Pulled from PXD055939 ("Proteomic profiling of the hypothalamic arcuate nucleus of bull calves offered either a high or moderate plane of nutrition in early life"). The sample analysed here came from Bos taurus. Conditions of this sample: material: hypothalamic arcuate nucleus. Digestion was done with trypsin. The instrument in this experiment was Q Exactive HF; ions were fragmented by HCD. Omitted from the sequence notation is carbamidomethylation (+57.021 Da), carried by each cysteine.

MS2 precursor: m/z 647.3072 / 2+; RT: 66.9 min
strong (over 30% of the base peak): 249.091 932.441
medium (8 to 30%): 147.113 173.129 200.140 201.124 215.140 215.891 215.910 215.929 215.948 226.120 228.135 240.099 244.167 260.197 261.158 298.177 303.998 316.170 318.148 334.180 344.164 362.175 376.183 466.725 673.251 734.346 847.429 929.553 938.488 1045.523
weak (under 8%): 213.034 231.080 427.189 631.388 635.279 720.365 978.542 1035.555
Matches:
- M[Oxidation]TLPDVDMDLK, 0.99
Modified residues: oxidation on M1 | Calculated mass: 1292.5992 Da | Precursor mass error: +0.5 ppm | Share of listed intensity explained: 49% | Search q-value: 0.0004 | Protein: AHNAK nucleoprotein (AHNAK, A0A3Q1NE82) | Protein's organism: Bos taurus
Peak labels:
| m/z | ion |
|---|---|
| 147.113 | y1 |
| 215.140 | int TL |
| 231.080 | b2-H2O |
| 249.091 | b2 |
| 260.197 | y2 |
| 298.177 | b3-CH4SO |
| 334.180 | a3 |
| 344.164 | b3-H2O |
| 362.175 | b3 |
| 466.725 | y8^2+ |
| 673.251 | int PDVDMD |
| 720.365 | y6 |
| 932.441 | y8 |
| 1045.523 | y9 |